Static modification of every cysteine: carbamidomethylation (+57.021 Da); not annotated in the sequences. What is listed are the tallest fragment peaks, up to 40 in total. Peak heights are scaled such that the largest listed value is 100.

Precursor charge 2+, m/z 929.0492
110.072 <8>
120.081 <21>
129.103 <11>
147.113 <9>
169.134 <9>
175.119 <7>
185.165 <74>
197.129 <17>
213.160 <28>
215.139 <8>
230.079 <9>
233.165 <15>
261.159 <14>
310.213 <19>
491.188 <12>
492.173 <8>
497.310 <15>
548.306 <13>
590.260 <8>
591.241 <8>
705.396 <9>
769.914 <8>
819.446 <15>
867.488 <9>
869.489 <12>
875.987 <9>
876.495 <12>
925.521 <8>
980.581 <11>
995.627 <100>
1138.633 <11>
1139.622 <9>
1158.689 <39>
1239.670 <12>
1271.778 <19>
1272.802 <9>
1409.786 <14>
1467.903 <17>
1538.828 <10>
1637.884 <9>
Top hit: FLEPVLYPIISPIISR (0.90)
Precursor mass error: +1.4 ppm | Intensity explained: 38% | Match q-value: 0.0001 | Organism: Danio rerio | Neutral mass: 1856.084 Da
Fragment assignments:
110.072 <8> <?>
120.081 <21> <Imm-F>
129.103 <11> <?>
147.113 <9> <?>
169.134 <9> <?>
175.119 <7> <y1>
185.165 <74> <?>
197.129 <17> <?>
213.160 <28> <?>
215.139 <8> <?>
230.079 <9> <?>
233.165 <15> <a2>
261.159 <14> <b2>
310.213 <19> <internal PVL>
491.188 <12> <?>
492.173 <8> <?>
497.310 <15> <?>
548.306 <13> <?>
590.260 <8> <?>
591.241 <8> <?>
705.396 <9> <?>
769.914 <8> <?>
819.446 <15> <?>
867.488 <9> <?>
869.489 <12> <?>
875.987 <9> <?>
876.495 <12> <?>
925.521 <8> <?>
980.581 <11> <?>
995.627 <100> <y9>
1138.633 <11> <?>
1139.622 <9> <?>
1158.689 <39> <y10>
1239.670 <12> <?>
1271.778 <19> <y11>
1272.802 <9> <?>
1409.786 <14> <?>
1467.903 <17> <y13>
1538.828 <10> <?>
1637.884 <9> <?>

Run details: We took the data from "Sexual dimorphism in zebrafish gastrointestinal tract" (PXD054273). Sample: Danio rerio. Label-free proteomics of the zebrafish gastrointestinal tract to identify proteins underlying sexual dimorphism in digestion, absorption and drug metabolism. Conditions of this sample: material: gastrointestinal tract. The peptides result from digestion with trypsin. Acquired on Q Exactive HF with HCD.